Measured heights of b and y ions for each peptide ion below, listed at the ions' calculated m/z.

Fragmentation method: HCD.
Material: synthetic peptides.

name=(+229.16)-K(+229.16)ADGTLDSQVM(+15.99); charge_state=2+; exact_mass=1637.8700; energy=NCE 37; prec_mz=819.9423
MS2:
m/z=166.053 | relInt=280 | label=y1+
m/z=265.122 | relInt=180 | label=y2+
m/z=466.284 | relInt=140 | label=b5++
m/z=522.826 | relInt=120 | label=b6++
m/z=580.340 | relInt=1000 | label=b7++
m/z=587.428 | relInt=150 | label=b1+
m/z=623.856 | relInt=370 | label=b8++
m/z=658.465 | relInt=50 | label=b2+
m/z=687.885 | relInt=480 | label=b9++
m/z=737.419 | relInt=50 | label=b10++
m/z=773.492 | relInt=290 | label=b3+
m/z=830.514 | relInt=40 | label=b4+
m/z=931.561 | relInt=110 | label=b5+
m/z=1044.645 | relInt=50 | label=b6+
m/z=1159.672 | relInt=240 | label=b7+
m/z=1246.704 | relInt=100 | label=b8+
m/z=1374.763 | relInt=80 | label=b9+
END

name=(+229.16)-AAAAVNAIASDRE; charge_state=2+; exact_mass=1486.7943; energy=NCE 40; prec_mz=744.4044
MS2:
m/z=148.060 | relInt=30 | label=y1+
m/z=301.207 | relInt=780 | label=b1+
m/z=304.162 | relInt=1000 | label=y2+
m/z=372.244 | relInt=620 | label=b2+
m/z=419.188 | relInt=60 | label=y3+
m/z=443.282 | relInt=620 | label=b3+
m/z=506.221 | relInt=100 | label=y4+
m/z=514.319 | relInt=980 | label=b4+
m/z=577.258 | relInt=140 | label=y5+
m/z=613.387 | relInt=500 | label=b5+
m/z=670.878 | relInt=80 | label=b12++
m/z=690.342 | relInt=70 | label=y6+
m/z=727.430 | relInt=450 | label=b6+
m/z=761.379 | relInt=100 | label=y7+
m/z=798.467 | relInt=530 | label=b7+
m/z=875.422 | relInt=130 | label=y8+
m/z=911.551 | relInt=120 | label=b8+
m/z=974.490 | relInt=110 | label=y9+
m/z=982.588 | relInt=50 | label=b9+
m/z=1045.527 | relInt=140 | label=y10+
m/z=1069.620 | relInt=10 | label=b10+
m/z=1116.564 | relInt=150 | label=y11+
m/z=1184.647 | relInt=50 | label=b11+
m/z=1187.601 | relInt=190 | label=y12+
END

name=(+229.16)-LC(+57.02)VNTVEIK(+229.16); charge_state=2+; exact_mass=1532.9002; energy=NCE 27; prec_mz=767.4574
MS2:
m/z=343.254 | relInt=810 | label=b1+
m/z=376.276 | relInt=1000 | label=y1+
m/z=489.360 | relInt=690 | label=y2+
m/z=503.285 | relInt=480 | label=b2+
m/z=602.353 | relInt=460 | label=b3+
m/z=618.402 | relInt=610 | label=y3+
m/z=716.396 | relInt=260 | label=b4+
m/z=817.444 | relInt=280 | label=b5+
m/z=818.518 | relInt=240 | label=y5+
m/z=916.512 | relInt=400 | label=b6+
m/z=932.561 | relInt=440 | label=y6+
m/z=1031.630 | relInt=180 | label=y7+
m/z=1045.555 | relInt=600 | label=b7+
m/z=1158.639 | relInt=300 | label=b8+
m/z=1191.661 | relInt=400 | label=y8+
END

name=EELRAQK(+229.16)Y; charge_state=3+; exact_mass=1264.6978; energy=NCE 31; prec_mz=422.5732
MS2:
m/z=182.081 | relInt=480 | label=y1+
m/z=259.092 | relInt=30 | label=b2+
m/z=447.772 | relInt=650 | label=y5++
m/z=504.314 | relInt=1000 | label=y6++
m/z=539.339 | relInt=800 | label=y2+
m/z=542.819 | relInt=90 | label=b7++
m/z=568.835 | relInt=280 | label=y7++
m/z=667.398 | relInt=50 | label=y3+
m/z=738.435 | relInt=190 | label=y4+
END

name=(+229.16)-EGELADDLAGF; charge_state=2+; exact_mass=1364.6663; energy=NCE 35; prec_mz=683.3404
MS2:
m/z=166.086 | relInt=230 | label=y1+
m/z=223.108 | relInt=170 | label=y2+
m/z=294.145 | relInt=30 | label=y3+
m/z=359.213 | relInt=40 | label=b1+
m/z=416.234 | relInt=10 | label=b2+
m/z=545.277 | relInt=210 | label=b3+
m/z=658.361 | relInt=370 | label=b4+
m/z=729.398 | relInt=130 | label=b5+
m/z=844.425 | relInt=100 | label=b6+
m/z=959.452 | relInt=1000 | label=b7+
m/z=1072.536 | relInt=90 | label=b8+
m/z=1143.573 | relInt=40 | label=b9+
m/z=1200.595 | relInt=20 | label=b10+
END

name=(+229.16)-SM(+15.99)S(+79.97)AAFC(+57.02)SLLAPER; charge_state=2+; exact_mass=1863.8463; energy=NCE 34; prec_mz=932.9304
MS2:
m/z=175.119 | relInt=680 | label=y1+
m/z=317.202 | relInt=410 | label=b1+
m/z=401.214 | relInt=1000 | label=y3+
m/z=464.238 | relInt=190 | label=b2+
m/z=472.251 | relInt=570 | label=y4+
m/z=473.245 | relInt=60 | label=y8++
m/z=585.336 | relInt=220 | label=y5+
m/z=698.420 | relInt=150 | label=y6+
m/z=773.310 | relInt=190 | label=b5+
m/z=785.452 | relInt=180 | label=y7+
m/z=920.379 | relInt=70 | label=b6+
m/z=945.482 | relInt=240 | label=y8+
m/z=1092.551 | relInt=300 | label=y9+
m/z=1163.588 | relInt=250 | label=y10+
m/z=1234.625 | relInt=520 | label=y11+
m/z=1401.623 | relInt=60 | label=y12+
m/z=1464.647 | relInt=90 | label=b11+
END

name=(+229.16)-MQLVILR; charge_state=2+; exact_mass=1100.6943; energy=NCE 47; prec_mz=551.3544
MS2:
m/z=175.119 | relInt=1000 | label=y1+
m/z=288.203 | relInt=120 | label=y2+
m/z=361.211 | relInt=310 | label=b1+
m/z=401.287 | relInt=70 | label=y3+
m/z=489.269 | relInt=790 | label=b2+
m/z=500.355 | relInt=60 | label=y4+
m/z=602.353 | relInt=690 | label=b3+
m/z=613.440 | relInt=50 | label=y5+
m/z=701.422 | relInt=330 | label=b4+
m/z=741.498 | relInt=60 | label=y6+
m/z=814.506 | relInt=50 | label=b5+
END